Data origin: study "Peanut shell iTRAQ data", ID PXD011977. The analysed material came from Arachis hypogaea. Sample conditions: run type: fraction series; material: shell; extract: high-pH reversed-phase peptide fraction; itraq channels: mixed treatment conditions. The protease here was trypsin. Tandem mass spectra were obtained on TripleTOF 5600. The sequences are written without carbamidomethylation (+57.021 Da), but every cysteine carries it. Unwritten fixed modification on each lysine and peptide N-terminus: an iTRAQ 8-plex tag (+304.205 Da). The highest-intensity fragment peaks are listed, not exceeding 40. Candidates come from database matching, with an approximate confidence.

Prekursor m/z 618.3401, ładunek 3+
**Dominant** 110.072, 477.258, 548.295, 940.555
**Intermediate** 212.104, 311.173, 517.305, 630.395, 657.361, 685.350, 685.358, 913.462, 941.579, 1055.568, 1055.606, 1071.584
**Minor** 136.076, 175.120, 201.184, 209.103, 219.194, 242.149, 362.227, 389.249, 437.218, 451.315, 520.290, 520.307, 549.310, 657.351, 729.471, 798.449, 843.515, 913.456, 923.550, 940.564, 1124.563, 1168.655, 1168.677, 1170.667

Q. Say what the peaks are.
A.
m/z 175.12: y1 +R
m/z 389.25: y3 +LT
m/z 517.31: y4 +Q
m/z 630.40: y5 +L
m/z 729.47: y6 +V
m/z 843.52: y7 +N
m/z 940.56: y8 +P
m/z 1055.57: y9 +D
m/z 1168.68: y10 +I
m/z 362.23: b1 +G
m/z 477.26: b2 +D
m/z 548.30: b3 +A
m/z 685.36: b4 +H
m/z 798.45: b5 +I
m/z 913.46: b6 +D
m/z 1124.56: b8 +PN
m/z 520.31: a3
m/z 657.36: a4
m/z 209.10: internal AH
m/z 212.10: internal PN
m/z 242.15: internal LQ
m/z 311.17: internal PNV
m/z 110.07: imm(H)

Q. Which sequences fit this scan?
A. GDAHIDPNVLQLTR
Confidence in the match: very strong
Other contenders: none in contention

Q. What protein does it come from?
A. Legume lectin domain-containing protein (Ahy_A09g041451, A0A445BCT0), residues 47 to 60; number of other genes with the same peptide: 1.

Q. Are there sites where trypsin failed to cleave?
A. Missed sites: 0.

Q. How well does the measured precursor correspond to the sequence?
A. Theory gives m/z 618.3443; the error is then -6.7 ppm.